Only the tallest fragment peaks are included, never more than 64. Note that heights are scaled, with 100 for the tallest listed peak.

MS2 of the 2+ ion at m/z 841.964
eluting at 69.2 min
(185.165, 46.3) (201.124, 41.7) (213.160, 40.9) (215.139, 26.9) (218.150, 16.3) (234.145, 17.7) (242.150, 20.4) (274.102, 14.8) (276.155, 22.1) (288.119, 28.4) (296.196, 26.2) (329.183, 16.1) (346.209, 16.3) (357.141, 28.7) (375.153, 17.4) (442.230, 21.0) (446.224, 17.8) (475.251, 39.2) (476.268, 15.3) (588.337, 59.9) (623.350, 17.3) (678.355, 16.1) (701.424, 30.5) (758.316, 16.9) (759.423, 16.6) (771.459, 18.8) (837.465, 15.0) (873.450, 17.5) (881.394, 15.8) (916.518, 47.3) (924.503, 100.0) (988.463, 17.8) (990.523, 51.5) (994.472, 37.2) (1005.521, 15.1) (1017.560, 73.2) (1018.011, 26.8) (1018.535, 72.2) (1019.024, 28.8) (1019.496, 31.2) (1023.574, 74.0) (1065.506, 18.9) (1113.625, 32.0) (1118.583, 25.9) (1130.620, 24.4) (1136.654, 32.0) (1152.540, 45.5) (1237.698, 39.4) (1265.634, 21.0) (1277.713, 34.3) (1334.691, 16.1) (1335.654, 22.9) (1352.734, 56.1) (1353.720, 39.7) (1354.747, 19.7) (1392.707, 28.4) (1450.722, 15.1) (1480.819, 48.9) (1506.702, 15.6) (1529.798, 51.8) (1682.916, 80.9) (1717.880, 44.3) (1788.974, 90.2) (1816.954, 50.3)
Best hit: TTKDTLVSTLFELSK
Confidence: confident, 99%
Next best: none
Modifications: none | Calculated monoisotopic mass: 1681.9138 Da | Intensity explained: 25% | Bond coverage: 10 of 14 | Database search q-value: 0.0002 | Source protein: Transcriptional regulator HMO1 (HMO1, Q59PR9) | Location: 6-20 | Species: Candida albicans | Stretches of unproven order: T9-L10, E12-L13, S14-K15
Ion assignments: y2 +SK (234.145); y4 +EL (476.268); y5 +F (623.350); y7 +TL (837.465); y8 +S (924.503); y9 +V (1023.574); y10 +L (1136.654); y11 +T (1237.698); y12 +D (1352.734); y13 +K (1480.819); b4 (446.224); b7 +TLV (759.423); p (1682.916)
Probable co-eluting peptide: TGESISMVTSHDFITSQILEQAK, charge 3, m/z 841.42; its peaks: y2 (218.150); b3 (288.119); y3 (346.209); b4 (375.153); y4 (475.251); y5 (588.337); y9 (1017.560); y11 (1277.713); y13 (1529.798); y15 (1717.880)

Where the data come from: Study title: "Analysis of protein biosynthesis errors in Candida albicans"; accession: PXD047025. Source species: Candida albicans. Sample conditions: strain: T0; genotype: wild type; material: cells; medium: YPD; time: exponential phase (OD 1.0-1.5). The digest was prepared with trypsin. Spectra from Q Exactive.